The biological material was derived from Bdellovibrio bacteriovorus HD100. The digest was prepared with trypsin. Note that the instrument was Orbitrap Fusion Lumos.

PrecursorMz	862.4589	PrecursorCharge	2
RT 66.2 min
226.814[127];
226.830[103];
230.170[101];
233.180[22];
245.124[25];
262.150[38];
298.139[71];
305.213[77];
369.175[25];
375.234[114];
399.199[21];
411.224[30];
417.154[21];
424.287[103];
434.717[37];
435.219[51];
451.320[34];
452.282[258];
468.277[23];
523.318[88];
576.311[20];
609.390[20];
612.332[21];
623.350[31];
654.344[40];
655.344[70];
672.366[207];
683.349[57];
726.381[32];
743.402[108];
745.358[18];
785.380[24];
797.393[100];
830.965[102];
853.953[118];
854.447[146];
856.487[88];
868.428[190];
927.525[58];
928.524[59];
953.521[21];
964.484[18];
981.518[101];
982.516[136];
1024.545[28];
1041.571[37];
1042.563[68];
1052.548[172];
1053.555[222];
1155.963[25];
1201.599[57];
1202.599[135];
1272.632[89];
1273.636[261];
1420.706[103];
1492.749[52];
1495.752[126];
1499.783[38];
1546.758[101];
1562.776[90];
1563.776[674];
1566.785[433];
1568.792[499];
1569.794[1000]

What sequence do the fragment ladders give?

Converting the precursor at m/z 862.4589 (2+) to neutral mass gives 1722.903 Da.

y ladder (C-terminus first), start = water + proton (19.018):
y2 262.150: +243.132 = a gap that fits R + S (order open)
y3 375.234: +113.084 = L/I
y? 672.366: +297.132 = an unassigned stretch
y? 743.402: +71.036 = A
y? 856.487: +113.085 = L/I
y? 927.525: +71.038 = A
y? 1041.571: +114.046 = N
y? 1201.599: +160.028 = C(+57.02)
y? 1272.632: +71.033 = A
The whole peptide (MH+) lies 451.28 above the last y ion, matching F with the terminal +304.21

b series, read from the N-terminus, beginning at a proton (1.007):
b1 452.282: +451.275 = F with the terminal +304.21
b2 523.318: +71.036 = A
b3 683.349: +160.031 = C(+57.02)
b4 797.393: +114.044 = N
b5 868.428: +71.035 = A
b6 981.518: +113.090 = L/I
b7 1052.548: +71.030 = A

Partial sequence: [+304.2071]-FAC[+57.0215]NALA<gap 297.132>L<gap 243.132>. L is written for L/I.

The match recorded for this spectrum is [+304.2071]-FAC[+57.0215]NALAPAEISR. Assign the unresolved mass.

The gap of 297.132 is PAE, calculated 297.132.
The gap of 243.132 is SR, calculated 243.133.
Calculated mass 1722.905 Da; observed 1722.903 Da.

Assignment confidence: 0.99
Peak assignments:
y2-17 245.124
y2 262.150
internal PAE 298.139
intact tag 305.213
internal APAE 369.175
y3 375.234
internal PAEI 411.224
internal AC[+57.0215]NA 417.154
a1 424.287
b1 452.282
b2 523.318
y6 672.366
b3 683.349
y7-17 726.381
y7 743.402
b4 797.393
p-17(2+) 853.953
p-17(2+) 13C 854.447
y8 856.487
b5 868.428
y9 927.525
y9 13C 928.524
a6 953.521
b6-17 964.484
b6 981.518
y10-17 1024.545
y10 1041.571
b7 1052.548
b7 13C 1053.555
y11 1201.599
y12 1272.632